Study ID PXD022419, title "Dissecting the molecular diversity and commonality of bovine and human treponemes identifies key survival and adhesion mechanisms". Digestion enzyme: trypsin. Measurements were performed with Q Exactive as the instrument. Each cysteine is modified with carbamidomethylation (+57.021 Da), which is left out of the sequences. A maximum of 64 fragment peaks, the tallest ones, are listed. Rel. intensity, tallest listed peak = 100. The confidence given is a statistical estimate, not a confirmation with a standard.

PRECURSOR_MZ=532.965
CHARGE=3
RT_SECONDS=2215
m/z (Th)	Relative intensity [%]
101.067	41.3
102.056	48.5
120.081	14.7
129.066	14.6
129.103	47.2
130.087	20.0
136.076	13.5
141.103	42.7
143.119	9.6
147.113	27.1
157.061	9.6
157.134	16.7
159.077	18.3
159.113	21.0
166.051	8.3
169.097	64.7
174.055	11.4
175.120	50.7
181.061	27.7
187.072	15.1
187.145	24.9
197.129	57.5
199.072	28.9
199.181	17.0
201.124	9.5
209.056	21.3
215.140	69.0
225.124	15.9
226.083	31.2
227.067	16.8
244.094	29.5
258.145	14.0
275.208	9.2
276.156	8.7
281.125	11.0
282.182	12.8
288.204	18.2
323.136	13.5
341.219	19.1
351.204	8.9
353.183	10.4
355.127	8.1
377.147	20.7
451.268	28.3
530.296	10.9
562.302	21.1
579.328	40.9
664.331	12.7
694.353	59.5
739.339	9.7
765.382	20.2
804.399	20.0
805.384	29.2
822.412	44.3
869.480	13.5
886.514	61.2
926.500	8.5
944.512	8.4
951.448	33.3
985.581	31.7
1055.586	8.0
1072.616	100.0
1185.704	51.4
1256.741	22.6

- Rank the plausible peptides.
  {"ENPALSVSLRPASQK": "99%"}

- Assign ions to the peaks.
  102.056: a1
129.103: y1-H2O
130.087: y1-NH3
147.113: y1
226.083: b2-H2O
227.067: b2-NH3
244.094: b2
258.145: y2-NH3
282.182: internal-PAL
323.136: b3-H2O
530.296: y5
869.480: y8-NH3
886.514: y8
985.581: y9
1055.586: y10-NH3
1072.616: y10
1185.704: y11
1256.741: y12

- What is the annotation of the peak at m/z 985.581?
  At m/z 985.581 the ion is y9, which denotes the last 9 residues (VSLRPASQK), charge 1+.

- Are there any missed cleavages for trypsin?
  None were missed.